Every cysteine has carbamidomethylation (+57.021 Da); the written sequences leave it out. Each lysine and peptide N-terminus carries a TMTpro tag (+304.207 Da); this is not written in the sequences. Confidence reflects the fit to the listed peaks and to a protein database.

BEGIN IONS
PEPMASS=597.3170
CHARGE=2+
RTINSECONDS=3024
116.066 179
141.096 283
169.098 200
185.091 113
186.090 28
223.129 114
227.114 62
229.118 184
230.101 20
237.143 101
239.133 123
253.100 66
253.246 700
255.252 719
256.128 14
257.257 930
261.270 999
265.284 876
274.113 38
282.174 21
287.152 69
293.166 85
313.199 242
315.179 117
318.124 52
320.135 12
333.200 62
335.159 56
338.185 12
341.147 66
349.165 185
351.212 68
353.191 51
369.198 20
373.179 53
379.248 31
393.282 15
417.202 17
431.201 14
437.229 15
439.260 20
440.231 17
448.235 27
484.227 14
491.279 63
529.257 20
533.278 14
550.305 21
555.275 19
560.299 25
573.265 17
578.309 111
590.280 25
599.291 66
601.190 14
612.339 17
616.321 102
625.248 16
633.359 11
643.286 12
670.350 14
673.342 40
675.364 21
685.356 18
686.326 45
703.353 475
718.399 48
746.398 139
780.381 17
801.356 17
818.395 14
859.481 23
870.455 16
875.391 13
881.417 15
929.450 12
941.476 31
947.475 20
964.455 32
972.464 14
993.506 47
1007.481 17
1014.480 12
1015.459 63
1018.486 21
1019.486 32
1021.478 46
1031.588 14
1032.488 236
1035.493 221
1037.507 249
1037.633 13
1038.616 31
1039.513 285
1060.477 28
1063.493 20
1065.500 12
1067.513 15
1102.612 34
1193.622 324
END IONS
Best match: ADSPALCR
Confidence: probable
Modified residues: only the fixed ones; Elemental formula: C43[13C]7H85N13[15N]2O16S; Calculated mass: 1192.6195 Da
Peak labels:
y2-NH3+ 318.124
y3-NH3+ 431.201
y3+ 448.235
b2+ 491.279
b3-H2O+ 560.299
b3+ 578.309
y5-NH3+ 599.291
y5+ 616.321
b4+ 675.364
y6-NH3+ 686.326
y6+ 703.353
a5+ 718.399
b5+ 746.398
y7-NH3+ 801.356
b6+ 859.481
parent+ 1193.622

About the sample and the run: Source organism: Cricetulus griseus. Experimental condition: run type: fraction series; strain: CHO-K1 GS; material: cells; extract: tryptic peptides, high pH reversed-phase fraction; fraction: fraction 2. Digestion: trypsin. Which instrument? timsTOF Pro.